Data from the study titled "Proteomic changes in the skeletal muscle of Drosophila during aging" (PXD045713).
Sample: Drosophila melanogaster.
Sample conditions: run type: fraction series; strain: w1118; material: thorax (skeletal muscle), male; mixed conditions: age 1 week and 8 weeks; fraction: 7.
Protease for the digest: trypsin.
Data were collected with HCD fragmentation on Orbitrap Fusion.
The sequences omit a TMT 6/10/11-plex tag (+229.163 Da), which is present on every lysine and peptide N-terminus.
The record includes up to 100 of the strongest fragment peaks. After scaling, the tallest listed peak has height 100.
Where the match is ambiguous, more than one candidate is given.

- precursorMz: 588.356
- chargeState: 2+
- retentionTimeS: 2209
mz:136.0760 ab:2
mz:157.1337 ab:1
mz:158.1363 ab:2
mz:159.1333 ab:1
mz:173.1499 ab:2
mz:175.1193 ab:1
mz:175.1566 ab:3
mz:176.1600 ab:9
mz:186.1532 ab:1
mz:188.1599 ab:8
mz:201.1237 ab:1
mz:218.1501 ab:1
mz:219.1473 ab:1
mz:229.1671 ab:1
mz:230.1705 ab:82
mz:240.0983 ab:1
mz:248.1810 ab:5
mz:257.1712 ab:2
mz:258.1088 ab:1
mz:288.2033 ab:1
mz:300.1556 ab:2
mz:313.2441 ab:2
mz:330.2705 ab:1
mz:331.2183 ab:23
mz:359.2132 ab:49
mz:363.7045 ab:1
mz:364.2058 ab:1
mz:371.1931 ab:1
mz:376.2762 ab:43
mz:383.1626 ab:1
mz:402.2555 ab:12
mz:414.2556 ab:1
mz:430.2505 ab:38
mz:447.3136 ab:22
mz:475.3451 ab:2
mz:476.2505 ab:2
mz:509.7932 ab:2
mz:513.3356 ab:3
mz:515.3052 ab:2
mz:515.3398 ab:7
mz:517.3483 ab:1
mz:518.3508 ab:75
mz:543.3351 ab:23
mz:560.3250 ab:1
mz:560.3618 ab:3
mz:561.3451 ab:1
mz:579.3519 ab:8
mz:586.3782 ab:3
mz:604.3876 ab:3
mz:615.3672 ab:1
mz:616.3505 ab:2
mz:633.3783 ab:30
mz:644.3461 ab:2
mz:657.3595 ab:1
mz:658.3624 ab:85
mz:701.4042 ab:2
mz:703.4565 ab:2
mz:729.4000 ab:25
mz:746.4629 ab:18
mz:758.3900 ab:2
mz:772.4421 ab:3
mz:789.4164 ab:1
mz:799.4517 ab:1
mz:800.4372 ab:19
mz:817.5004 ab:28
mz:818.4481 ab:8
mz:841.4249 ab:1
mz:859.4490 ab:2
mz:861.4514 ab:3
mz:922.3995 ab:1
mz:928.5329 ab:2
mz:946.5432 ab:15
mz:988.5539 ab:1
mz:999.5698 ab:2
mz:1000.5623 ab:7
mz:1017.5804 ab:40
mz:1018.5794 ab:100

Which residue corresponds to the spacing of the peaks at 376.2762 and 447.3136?
The residue mass of alanine (A) is 71.0371, which matches the gap of 71.0374.

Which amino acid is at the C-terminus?
K, lysine.

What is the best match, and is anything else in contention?
EALDAAK
Estimated confidence: confident, 99%

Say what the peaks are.
230.1705 [intact tag], 258.1088 [int(DAA)], 300.1556 [int(ALD)], 331.2183 [a1], 359.2132 [b1], 371.1931 [int(ALDA)], 376.2762 [y1], 402.2555 [a2], 430.2505 [b2], 447.3136 [y2], 515.3398 [a3], 518.3508 [y3], 543.3351 [b3], 579.3519 [p-H2O²⁺], 615.3672 [y4-H2O], 616.3505 [y4-NH3], 633.3783 [y4], 658.3624 [b4], 701.4042 [a5], 729.4000 [b5], 746.4629 [y5], 772.4421 [a6], 800.4372 [b6], 817.5004 [y6]

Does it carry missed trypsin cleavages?
No missed sites.

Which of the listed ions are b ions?
b1, b2, b3, b4, b5 and b6.

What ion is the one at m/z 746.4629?
The peak at m/z 746.4629 is y5: the last 5 residues (LDAAK), charge 1+.